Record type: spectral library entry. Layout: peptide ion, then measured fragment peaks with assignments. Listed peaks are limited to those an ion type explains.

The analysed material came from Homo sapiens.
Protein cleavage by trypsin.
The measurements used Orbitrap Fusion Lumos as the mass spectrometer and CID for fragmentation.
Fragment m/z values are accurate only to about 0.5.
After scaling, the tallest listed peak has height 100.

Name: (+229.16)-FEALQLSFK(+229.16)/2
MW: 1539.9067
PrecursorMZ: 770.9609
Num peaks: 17
376.4 57 y1
506.4 64 b2
523.4 51 y2
577.4 63 b3
610.5 98 y3
690.5 78 b4
723.5 76 y4
762.2 81 precursor-H2O++
818.6 100 b5
834.6 22 y5-NH3
851.6 64 y5
931.7 76 b6
964.7 52 y6
1018.7 43 b7
1035.7 80 y7
1147.7 26 b8-H2O or y8-NH3
1164.8 47 y8
Estimated confidence: high, 99%

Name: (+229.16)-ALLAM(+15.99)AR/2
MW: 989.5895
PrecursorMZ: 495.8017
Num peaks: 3
463.9 100 y4
486.9 4 precursor-H2O++
816.5 2 b6
Estimated confidence: fairly high, 90%

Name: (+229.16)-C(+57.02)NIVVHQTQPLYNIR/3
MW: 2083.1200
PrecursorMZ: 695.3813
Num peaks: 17
477.0 51 b6++
541.1 93 b7++
558.1 17 y9-H2O++
591.7 44 b8++
617.5 21 b3
635.7 48 y10++
655.7 86 b9++
716.5 35 b4
717.5 16 b4 isotope
775.5 100 y6
776.6 64 y6 isotope
815.6 80 b5
816.6 49 b5 isotope
903.6 22 y7
952.6 17 b6
1004.6 44 y8
1132.8 19 y9
Estimated confidence: high, 99%